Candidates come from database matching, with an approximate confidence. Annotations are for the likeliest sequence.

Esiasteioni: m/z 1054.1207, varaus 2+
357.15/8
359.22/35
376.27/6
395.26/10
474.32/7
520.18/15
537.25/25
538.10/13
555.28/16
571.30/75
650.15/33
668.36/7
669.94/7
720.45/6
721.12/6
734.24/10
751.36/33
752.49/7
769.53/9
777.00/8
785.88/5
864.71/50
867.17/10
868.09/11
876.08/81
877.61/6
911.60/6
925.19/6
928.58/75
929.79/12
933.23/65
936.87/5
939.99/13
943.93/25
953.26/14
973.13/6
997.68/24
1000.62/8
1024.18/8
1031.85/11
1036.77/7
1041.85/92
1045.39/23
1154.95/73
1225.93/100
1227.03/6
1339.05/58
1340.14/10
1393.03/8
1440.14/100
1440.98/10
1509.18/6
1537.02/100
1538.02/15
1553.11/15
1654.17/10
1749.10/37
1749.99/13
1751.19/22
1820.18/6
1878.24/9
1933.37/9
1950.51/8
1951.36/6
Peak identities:
ion	m/z
b3	357.15
y3	359.22
y4	474.32
b5-H2O	537.25
b5	555.28
y5	571.30
b6	668.36
y10²⁺	669.94
y11²⁺	720.45
b7-H2O	751.36
b7	769.53
y12²⁺	777.00
y14-H2O²⁺	867.17
y14²⁺	876.08
y6-NH3	911.60
y6	928.58
y15²⁺	933.23
y16²⁺	997.68
y7	1041.85
precursor-H2O²⁺	1045.39
y8	1154.95
y9	1225.93
y9 isotope	1227.03
y10	1339.05
y10 isotope	1340.14
y11	1440.14
y11 isotope	1440.98
a12	1509.18
b12	1537.02
b12 isotope	1538.02
y12	1553.11
y13	1654.17
b14	1749.10
b14 isotope	1749.99
y14	1751.19
b15	1820.18
b16	1933.37
Sequence: [Acetyl]-AENPTLTLAILK[TMT6plex]PDALR
Chance of being right: 99%
Modified residues: acetylation on the N-terminus and a TMT 6/10/11-plex tag on K12; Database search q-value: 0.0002; Organism: Paratrimastix pyriformis; Precursor neutral mass: 2106.227 Da; Order not fixed by the main ion series: none

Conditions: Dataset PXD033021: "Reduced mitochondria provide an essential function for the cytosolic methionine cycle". The sample material stems from Paratrimastix pyriformis. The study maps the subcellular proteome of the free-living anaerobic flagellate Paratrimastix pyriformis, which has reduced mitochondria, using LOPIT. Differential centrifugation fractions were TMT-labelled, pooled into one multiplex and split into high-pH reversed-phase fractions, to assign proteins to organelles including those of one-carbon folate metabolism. Conditions of this sample: material: cells; tmt channels: differential centrifugation subcellular fractions (LOPIT). The digestion used trypsin. Precursors were fragmented using CID; instrument: Orbitrap Fusion. Fragment tolerance: 0.5 m/z.